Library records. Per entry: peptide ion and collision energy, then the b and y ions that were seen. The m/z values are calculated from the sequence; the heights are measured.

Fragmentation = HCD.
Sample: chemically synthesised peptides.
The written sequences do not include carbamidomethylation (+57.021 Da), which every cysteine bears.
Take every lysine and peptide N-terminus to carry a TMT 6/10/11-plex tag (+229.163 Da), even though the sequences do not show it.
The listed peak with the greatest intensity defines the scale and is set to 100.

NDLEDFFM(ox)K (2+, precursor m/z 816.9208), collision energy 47
344.213  27 [b1]
376.276  16 [y1]
459.240  100 [b2]
572.324  17 [b3]
701.367  17 [b4]
816.394  53 [b5]
963.462  6 [b6]
1110.531  1 [b7]

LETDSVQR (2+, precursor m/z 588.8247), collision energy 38
175.119  51 [y1]
343.254  24 [b1]
472.297  20 [b2]
489.278  100 [y4]
573.345  8 [b3]
688.371  78 [b4]
705.353  13 [y6]
775.404  51 [b5]
834.395  21 [y7]
874.472  31 [b6]
1002.531  18 [b7]

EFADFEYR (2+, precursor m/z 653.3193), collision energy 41
175.119  51 [y1]
338.182  68 [y2]
359.213  31 [b1]
467.225  4 [y3]
506.281  19 [b2]
577.318  13 [b3]
614.293  52 [y4]
692.345  100 [b4]
729.320  3 [y5]
800.357  5 [y6]
839.414  16 [b5]
947.426  11 [y7]
968.456  12 [b6]

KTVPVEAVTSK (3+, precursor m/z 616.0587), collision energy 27
282.681  3 [y3++]
344.742  5 [b2++]
376.276  15 [y1]
394.276  100 [b3++]
442.802  2 [b4++]
463.308  31 [y2]
492.336  32 [b5++]
530.316  18 [y8++]
556.858  47 [b6++]
564.355  74 [y3]
592.376  72 [b7++]
641.910  95 [b8++]
663.424  23 [y4]
692.434  28 [b9++]
734.461  18 [y5]
735.950  6 [b10++]
787.544  15 [b3]
863.504  12 [y6]
1059.625  31 [y8]